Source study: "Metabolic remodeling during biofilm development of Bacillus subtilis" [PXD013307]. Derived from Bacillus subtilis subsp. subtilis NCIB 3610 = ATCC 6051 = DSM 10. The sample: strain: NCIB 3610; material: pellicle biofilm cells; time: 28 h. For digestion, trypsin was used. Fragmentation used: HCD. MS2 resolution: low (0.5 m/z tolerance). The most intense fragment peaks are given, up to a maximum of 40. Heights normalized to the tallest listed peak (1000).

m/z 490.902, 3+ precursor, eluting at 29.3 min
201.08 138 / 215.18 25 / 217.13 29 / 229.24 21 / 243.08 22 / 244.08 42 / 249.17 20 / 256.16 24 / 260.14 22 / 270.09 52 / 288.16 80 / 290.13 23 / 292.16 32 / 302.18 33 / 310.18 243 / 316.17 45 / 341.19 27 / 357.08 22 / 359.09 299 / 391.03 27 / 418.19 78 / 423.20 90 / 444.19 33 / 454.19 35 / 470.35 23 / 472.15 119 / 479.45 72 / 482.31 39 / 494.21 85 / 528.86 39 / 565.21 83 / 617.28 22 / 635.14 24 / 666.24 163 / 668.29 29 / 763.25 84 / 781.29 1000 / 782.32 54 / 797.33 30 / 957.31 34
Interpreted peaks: y12+++ = 472.15 | y4 = 418.19 | y8++ = 479.45 | y9++ = 528.86 | y8 = 957.31 | b3 = 302.18 | y7 = 797.33 | y2-NH3 = 217.13 | y6 = 668.29
Suggested sequence: GDELVC(cam)ELHPSSK
Match confidence: strong
Lower-ranked matches: none close
Mods: carbamidomethylation on C6
Molecular formula: C61H99N17O23S
Calculated monoisotopic mass: 1469.6820 Da
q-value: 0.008
Observed mass: 1469.684 Da
Order taken from the database: D2-E3, L8-H9, P10-K13